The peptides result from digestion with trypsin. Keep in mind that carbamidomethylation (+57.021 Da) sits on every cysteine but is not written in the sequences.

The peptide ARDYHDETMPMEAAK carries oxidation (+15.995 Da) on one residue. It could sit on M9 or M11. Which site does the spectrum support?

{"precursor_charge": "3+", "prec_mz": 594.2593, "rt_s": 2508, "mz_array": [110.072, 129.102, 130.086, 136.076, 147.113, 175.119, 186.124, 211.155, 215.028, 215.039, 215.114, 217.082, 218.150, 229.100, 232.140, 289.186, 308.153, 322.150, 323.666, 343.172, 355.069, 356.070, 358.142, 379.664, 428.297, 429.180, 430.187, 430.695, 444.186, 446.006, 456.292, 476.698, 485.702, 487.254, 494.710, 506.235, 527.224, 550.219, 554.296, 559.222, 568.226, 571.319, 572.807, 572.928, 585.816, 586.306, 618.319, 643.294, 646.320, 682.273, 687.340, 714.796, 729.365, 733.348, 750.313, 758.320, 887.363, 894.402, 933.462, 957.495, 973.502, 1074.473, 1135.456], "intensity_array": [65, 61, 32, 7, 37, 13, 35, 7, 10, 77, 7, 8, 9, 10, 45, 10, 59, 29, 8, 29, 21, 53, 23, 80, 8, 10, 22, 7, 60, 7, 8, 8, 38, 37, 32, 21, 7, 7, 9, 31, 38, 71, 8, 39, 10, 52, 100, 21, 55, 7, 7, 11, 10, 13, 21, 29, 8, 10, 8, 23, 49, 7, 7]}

The observation of y(6)^2 at 323.666, b(9)^2 at 568.226 and y(6) at 646.320 is consistent with M9 and inconsistent with M11. The modification is on M9: ARDYHDETM[+15.9949]PMEAAK.

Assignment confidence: 99%
Fragment ions:
  147.113 y(1)
  218.150 y(2)
  289.186 y(3)
  646.320 y(6)
  323.666 y(6)^2
  894.402 y(8)
  343.172 b(3)
  506.235 b(4)
  643.294 b(5)
  322.150 b(5)^2
  758.320 b(6)
  379.664 b(6)^2
  887.363 b(7)
  444.186 b(7)^2
  494.710 b(8)^2
  1135.456 b(9)
  568.226 b(9)^2
  682.273 b(11)^2
  129.102 y(1)-H2O
  130.086 y(1)-NH3
  1074.473 y(10)-CH4SO
  485.702 b(8)-H2O^2
  559.222 b(9)-H2O^2
  572.928 precursor-CH4SO^3
  229.100 internal PM
  358.142 internal PME
  429.180 internal PMEA
  110.072 immonium H
  136.076 immonium Y